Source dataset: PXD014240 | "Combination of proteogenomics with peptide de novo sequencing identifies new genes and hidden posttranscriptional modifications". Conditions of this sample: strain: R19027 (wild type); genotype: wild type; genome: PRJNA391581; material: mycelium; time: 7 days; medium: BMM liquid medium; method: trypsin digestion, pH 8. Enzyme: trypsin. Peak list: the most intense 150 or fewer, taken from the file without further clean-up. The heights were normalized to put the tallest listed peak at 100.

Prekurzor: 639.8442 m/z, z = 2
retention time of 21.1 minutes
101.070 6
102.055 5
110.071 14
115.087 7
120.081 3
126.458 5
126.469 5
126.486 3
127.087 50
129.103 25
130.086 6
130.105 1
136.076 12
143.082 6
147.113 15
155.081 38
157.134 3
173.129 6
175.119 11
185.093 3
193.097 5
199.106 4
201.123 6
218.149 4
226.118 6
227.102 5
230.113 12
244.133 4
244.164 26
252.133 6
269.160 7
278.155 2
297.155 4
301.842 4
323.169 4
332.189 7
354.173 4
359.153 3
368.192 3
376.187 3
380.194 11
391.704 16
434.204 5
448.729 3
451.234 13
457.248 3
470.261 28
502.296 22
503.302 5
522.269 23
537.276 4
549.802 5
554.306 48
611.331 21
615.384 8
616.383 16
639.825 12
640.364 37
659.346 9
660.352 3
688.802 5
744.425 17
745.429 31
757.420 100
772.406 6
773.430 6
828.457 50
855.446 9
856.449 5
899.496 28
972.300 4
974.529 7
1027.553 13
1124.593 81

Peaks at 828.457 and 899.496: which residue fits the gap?
A gap of 71.039 fits alanine (A), residue mass 71.037.

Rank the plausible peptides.
GPPQAAPTSPVTR
How sure: secure, 99%
Competing matches: none found

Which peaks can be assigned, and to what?
y_7 (757.420) | y_11 (1124.593) | a_2 (127.087) | y_8 (828.457) | b_2 (155.081) | y_9 (899.496) | b_6 (522.269) | y_12++ (611.331) | b_5 (451.234) | y_10 (1027.553) | b_4 (380.194) | y_1 (175.119) | internal AA-CO (115.087) | internal PQ (226.118) | internal VT (201.123) | internal AA (143.082) | internal VT-CO (173.129) | b_3 (252.133) | imm Q (101.070) | b_5-NH3 (434.204) | internal PQA (297.155) | internal PT (199.106) | internal PPQ (323.169) | internal PQAA (368.192) | internal SP (185.093)

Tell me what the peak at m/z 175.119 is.
The identity of the m/z 175.119 peak is y_1: the last residue (R), charge 1+.

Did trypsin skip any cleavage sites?
No missed sites.

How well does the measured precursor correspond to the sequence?
A theoretical m/z of 639.8437 puts the error at +0.8 ppm.

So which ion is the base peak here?
The ion at m/z 757.420 is y_7, corresponding to the last 7 residues (PTSPVTR), charge 1+.